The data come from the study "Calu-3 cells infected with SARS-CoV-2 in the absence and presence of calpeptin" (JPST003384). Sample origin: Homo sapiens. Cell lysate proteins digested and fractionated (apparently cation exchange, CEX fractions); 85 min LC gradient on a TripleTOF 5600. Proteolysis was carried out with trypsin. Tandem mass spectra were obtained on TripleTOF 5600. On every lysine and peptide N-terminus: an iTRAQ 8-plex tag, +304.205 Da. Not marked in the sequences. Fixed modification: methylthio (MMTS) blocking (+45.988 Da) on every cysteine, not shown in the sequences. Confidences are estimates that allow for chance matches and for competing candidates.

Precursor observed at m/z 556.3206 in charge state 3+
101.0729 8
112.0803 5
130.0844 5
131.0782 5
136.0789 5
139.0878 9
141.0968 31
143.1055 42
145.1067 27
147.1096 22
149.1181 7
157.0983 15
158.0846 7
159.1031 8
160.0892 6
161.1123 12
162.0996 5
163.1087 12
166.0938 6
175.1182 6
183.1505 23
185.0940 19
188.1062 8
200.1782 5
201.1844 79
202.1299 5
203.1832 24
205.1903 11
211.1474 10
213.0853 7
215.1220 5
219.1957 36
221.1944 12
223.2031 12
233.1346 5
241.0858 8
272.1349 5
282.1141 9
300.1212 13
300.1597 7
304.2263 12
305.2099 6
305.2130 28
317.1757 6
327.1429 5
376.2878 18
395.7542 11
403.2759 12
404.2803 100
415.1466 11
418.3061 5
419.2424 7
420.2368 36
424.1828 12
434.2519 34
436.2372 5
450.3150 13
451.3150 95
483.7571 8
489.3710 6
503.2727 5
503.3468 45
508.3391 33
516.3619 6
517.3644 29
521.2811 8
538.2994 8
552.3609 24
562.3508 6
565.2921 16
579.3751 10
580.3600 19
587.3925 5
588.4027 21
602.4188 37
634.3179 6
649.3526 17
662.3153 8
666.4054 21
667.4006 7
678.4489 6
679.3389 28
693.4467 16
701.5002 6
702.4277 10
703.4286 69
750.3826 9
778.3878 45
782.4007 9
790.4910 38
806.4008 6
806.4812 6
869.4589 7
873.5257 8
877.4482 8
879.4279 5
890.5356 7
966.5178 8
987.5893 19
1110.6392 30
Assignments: 305.2099 cleaved tag | 395.7542 y4++ | 420.2368 b1 | 451.3150 y1 | 503.2727 b2-H2O | 521.2811 b2 | 562.3508 y2-H2O | 580.3600 y2 | 649.3526 b3 | 693.4467 y3 | 778.3878 b4 | 790.4910 y4 | 877.4482 b5
Putative peptide: DTQEVPLEK
Probability: 99%
Modifications: only the fixed ones
Chemical formula: C59[13C]14H123N17[15N]2O24
Calculated mass: 1665.9399 Da
Mass error: +0.1 ppm
Intensity explained: 19%
Cleavages seen: 8 of 8
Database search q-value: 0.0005
Observed mass: 1665.940 Da